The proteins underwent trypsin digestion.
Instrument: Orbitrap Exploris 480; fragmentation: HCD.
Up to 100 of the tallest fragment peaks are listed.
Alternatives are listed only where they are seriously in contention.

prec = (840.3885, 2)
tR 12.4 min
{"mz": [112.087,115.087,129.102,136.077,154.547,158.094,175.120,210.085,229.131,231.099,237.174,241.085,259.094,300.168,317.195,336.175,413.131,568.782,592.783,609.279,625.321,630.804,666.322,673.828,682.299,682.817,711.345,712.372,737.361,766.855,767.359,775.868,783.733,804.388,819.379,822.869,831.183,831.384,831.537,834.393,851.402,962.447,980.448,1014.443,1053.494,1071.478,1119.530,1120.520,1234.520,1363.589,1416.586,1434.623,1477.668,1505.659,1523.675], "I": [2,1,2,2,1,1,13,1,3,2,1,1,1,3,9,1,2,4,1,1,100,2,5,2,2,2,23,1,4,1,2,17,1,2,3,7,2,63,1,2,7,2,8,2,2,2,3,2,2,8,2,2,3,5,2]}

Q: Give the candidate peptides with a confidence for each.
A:
1) EEGDLRENAGYEAAR (prob. 0.99)

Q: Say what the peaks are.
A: y11++ 625.32; precursor-H2O++ 831.38; y13++ 711.35; y14++ 775.87; y1+ 175.12; y3+ 317.20; y9+ 980.45; b12+ 1363.59; y8+ 851.40; y6+ 666.32; b14+ 1505.66; y10++ 568.78; y7+ 737.36; y10-NH3+ 1119.53; y2-NH3+ 229.13; y3-NH3+ 300.17; a14+ 1477.67; b10+ 1071.48; Y immonium 136.08; b4-H2O+ 413.13; b12++ 682.30; y14-NH3++ 767.36; b13+ 1434.62; y9-H2O+ 962.45; a2+ 231.10; b9+ 1014.44; y12-H2O++ 673.83; R-NH3 immonium 112.09; y14-H2O++ 766.86; y1-NH3+ 158.09; b2+ 259.09; b2-H2O+ 241.09

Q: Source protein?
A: Transcription elongation factor GreA (greA, A0A4P6HQN0, Solidesulfovibrio carbinolicus), residues 37 to 51.

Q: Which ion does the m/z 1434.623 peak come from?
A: Identity of m/z 1434.623: b13+ - the first 13 residues (EEGDLRENAGYEA), charge 1+.

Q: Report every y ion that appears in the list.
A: y1, y3, y6, y7, y8, y9, y10, y11, y13 and y14.

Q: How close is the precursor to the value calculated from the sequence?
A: Error +4.6 ppm vs. calculated m/z 840.3846.